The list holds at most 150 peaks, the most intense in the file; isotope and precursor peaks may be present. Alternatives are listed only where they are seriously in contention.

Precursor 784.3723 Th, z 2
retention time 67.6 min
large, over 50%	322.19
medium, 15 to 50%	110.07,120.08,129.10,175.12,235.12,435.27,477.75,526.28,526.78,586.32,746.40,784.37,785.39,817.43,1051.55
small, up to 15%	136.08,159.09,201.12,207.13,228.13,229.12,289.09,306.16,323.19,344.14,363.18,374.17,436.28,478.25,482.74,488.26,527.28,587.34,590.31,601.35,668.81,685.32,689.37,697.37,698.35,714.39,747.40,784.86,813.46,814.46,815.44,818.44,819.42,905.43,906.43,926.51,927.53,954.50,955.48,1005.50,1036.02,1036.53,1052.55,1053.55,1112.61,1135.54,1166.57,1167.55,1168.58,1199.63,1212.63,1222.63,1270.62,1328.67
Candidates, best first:
#1 (ac)-MDLDPHAGVQVGMR (confidence 0.99)
Mods: acetylation on the N-terminus
Chemical formula: C65H106N20O21S2
Precursor error: +1.1 ppm
Share of listed intensity explained: 46%
Bonds covered: 10 of 13
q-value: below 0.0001
Protein: E3 ubiquitin-protein ligase MIB2 (Mib2, Q8R516)
Taxon: Mus musculus
Precursor neutral mass: 1566.730 Da
Assignments:
mz,ion
175.12,y1
784.37,precursor^2
526.28,y10^2
817.43,y8
1051.55,y10
526.78,y10^2 13C
746.40,y7
110.07,immonium H
477.75,y9^2
818.44,y8 13C
1052.55,y10 13C
289.09,b2
747.40,y7 13C
954.50,y9
344.14,int DLD
478.25,y9^2 13C
527.28,y10^2 13C2
228.13,int AGV
363.18,y3
590.31,y5
1166.57,y11
306.16,y2
1053.55,y10 13C2
374.17,a3

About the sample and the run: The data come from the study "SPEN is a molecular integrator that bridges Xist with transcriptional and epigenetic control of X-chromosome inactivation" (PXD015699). The biological material was derived from Mus musculus. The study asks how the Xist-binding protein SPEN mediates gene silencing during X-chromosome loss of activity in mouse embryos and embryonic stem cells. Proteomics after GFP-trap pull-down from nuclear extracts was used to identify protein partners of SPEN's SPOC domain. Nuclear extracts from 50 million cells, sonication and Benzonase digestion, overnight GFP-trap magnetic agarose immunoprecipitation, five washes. Protein cleavage by trypsin. Recorded with HCD fragmentation (instrument: Q Exactive HF-X).